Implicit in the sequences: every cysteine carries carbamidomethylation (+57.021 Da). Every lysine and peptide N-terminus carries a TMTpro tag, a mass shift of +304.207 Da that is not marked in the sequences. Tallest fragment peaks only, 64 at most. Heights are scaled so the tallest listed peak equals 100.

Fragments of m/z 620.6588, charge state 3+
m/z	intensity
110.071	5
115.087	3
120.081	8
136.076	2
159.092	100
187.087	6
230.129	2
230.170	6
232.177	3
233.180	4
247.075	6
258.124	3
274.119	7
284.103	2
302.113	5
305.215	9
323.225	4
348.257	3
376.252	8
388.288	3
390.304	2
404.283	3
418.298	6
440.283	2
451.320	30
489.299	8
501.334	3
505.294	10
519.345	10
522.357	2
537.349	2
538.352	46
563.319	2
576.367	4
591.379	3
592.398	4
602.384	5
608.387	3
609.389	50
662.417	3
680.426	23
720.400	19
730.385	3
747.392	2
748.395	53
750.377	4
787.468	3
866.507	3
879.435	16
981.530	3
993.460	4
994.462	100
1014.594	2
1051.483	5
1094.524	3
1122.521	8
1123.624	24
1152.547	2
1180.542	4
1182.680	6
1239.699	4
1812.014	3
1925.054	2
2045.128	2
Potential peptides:
  AEGWMDWAASK: 99%
Mods: only the fixed ones
Elemental formula: C72[13C]14H128N16[15N]4O23S
Theoretical neutral mass: 1858.9533 Da
Mass error: +0.7 ppm
Matched intensity: 75%
Bonds covered: 9 of 10
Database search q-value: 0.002
Measured neutral mass: 1858.955 Da
Specificity: one end was not made by the enzyme
Stretches of unproven order: G3-W4
Assignments: 451.320 (y1+), 538.352 (y2+), 609.389 (y3+), 680.426 (y4+), 866.507 (y5+), 981.530 (y6+), 376.252 (b1+), 505.294 (b2+), 748.395 (b4+), 879.435 (b5+), 994.462 (b6+), 1180.542 (b7+), 591.379 (y3-H2O+), 662.417 (y4-H2O+), 730.385 (b4-H2O+), 348.257 (a1+), 720.400 (a4+), 1152.547 (a7+), 230.129 (internal WA-CO), 247.075 (internal MD), 258.124 (internal WA), 274.119 (internal DW-CO), 302.113 (internal DW), 159.092 (imm(W)), 305.215 (whole tag)

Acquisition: Material from Rattus norvegicus was analysed. The sample: material: hippocampus; time: aged (70 weeks old at start); tmt mix: ethanol gavage and water gavage rats; fraction: 7. The peptides come from proteins digested with trypsin. For these measurements the instrument was Q Exactive HF.